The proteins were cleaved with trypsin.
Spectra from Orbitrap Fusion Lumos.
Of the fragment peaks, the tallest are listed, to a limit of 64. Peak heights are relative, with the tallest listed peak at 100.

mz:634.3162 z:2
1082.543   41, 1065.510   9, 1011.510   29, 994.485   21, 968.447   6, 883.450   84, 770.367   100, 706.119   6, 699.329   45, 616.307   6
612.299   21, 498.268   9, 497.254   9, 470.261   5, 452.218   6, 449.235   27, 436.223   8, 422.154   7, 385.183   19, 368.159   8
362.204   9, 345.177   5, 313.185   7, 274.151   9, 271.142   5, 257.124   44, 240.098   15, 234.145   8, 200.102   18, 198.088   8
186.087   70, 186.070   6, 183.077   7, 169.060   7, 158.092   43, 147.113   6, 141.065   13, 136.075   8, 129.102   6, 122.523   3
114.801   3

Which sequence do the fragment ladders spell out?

Precursor record: m/z 634.3162 | charge 2+ | neutral mass 1266.618 Da.

Beginning at water plus a proton (19.018), read the y ions from the C-terminus:
y1 147.113: +128.095 = K
y2 234.145: +87.032 = S
y3 362.204: +128.059 = Q
y4 449.235: +87.031 = S
y5 612.299: +163.064 = Y
y6 699.329: +87.030 = S
y7 770.367: +71.038 = A
y8 883.450: +113.083 = L/I
y9 1011.510: +128.060 = Q
y10 1082.543: +71.033 = A
Gap between the last y ion and the whole peptide (MH+): 185.08 = a gap consistent with A + N, or G + Q

Start at 1.007 (a proton) and follow the b series from the N-terminus:
b2 186.087: +185.080 = a gap consistent with A + N, or G + Q
b3 257.124: +71.037 = A
b4 385.183: +128.059 = Q
b5 498.268: +113.085 = L/I

Putting the steps together: [185.080]AQLASYSQSK. This is not a full sequence. Read L as L or I.

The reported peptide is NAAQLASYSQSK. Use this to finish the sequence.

The gap of 185.080 is NA, calculated 185.080.
Calculated mass 1266.620 Da; observed 1266.618 Da.

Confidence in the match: very strong
Peak labels: 770.367 -> y7, 883.450 -> y8, 186.087 -> b2, 699.329 -> y6, 257.124 -> b3, 158.092 -> a2, 1082.543 -> y10, 1011.510 -> y9, 449.235 -> y4, 612.299 -> y5, 994.485 -> y9-NH3, 385.183 -> b4, 200.102 -> int(AQ), 240.098 -> b3-NH3, 362.204 -> y3, 497.254 -> y9-H2O++, 498.268 -> b5, 1065.510 -> y10-NH3, 234.145 -> y2, 368.159 -> b4-NH3, 136.075 -> imm. Y, 169.060 -> b2-NH3, 313.185 -> int(AQL), 129.102 -> y1-H2O, 147.113 -> y1, 345.177 -> y3-NH3, 271.142 -> int(AAQ)